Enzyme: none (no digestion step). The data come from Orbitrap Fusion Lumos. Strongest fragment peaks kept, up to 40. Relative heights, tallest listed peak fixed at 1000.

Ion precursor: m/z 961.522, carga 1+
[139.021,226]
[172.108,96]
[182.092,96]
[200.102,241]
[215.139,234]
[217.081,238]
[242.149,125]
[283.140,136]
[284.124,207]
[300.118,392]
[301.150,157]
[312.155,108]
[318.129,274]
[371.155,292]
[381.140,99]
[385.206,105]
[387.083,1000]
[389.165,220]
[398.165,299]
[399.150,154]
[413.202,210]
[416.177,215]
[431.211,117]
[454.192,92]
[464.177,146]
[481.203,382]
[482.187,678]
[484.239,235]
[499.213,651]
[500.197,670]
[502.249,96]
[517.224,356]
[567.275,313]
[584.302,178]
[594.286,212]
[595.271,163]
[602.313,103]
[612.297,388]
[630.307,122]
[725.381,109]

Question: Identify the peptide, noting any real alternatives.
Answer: QATDTILTV
Confidence: secure, 99%

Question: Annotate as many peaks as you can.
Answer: 172.108 (a2), 200.102 (b2), 300.118 (TDT-H2O internal), 301.150 (b3), 318.129 (TDT internal), 389.165 (ATDT internal), 398.165 (b4-H2O), 399.150 (b4-NH3), 416.177 (b4), 431.211 (TDTI internal), 499.213 (b5-H2O), 500.197 (b5-NH3), 517.224 (b5), 602.313 (a6), 612.297 (b6-H2O), 630.307 (b6), 725.381 (b7-H2O)

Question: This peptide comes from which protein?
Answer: Talin-1 (TLN1, Q9Y490, Homo sapiens), residues 800 to 808.

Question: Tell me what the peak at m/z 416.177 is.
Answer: The signal at m/z 416.177 is annotated b4: the first 4 residues (QATD), charge 1+.

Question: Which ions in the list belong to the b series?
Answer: b2, b3, b4, b5 and b6.